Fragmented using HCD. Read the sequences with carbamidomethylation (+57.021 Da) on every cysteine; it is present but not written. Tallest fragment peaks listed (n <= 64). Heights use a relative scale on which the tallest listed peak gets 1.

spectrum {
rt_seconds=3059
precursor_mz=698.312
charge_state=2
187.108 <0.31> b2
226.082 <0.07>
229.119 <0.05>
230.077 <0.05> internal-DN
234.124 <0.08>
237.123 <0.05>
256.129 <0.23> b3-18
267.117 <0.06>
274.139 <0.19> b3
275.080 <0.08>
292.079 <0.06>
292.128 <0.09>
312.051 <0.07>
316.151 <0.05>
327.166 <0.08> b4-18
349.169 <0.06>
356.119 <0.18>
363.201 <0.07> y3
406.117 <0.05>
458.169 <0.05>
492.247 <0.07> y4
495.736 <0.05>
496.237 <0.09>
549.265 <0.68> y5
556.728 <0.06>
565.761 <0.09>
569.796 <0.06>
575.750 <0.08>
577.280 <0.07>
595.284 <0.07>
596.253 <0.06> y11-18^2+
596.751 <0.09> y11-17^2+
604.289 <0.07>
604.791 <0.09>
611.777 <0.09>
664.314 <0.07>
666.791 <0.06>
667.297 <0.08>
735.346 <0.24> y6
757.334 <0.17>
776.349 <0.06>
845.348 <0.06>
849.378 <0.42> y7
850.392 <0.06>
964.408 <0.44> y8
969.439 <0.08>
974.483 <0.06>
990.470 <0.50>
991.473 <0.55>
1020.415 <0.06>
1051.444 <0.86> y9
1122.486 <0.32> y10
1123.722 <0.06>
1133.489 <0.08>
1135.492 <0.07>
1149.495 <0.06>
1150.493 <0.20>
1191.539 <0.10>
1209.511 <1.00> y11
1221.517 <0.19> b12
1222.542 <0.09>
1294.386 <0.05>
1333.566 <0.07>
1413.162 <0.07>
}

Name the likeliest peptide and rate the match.
SVSASDNWGETSR, probability 0.99

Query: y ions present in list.
y3, y4, y5, y6, y7, y8, y9, y10 and y11.

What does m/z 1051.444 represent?
You are looking at y9 at m/z 1051.444, which corresponds to the last 9 residues (SDNWGETSR), charge 1+.

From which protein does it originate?
Trinucleotide repeat-containing gene 6A protein (TNRC6A, Q8NDV7), residues 850 to 862.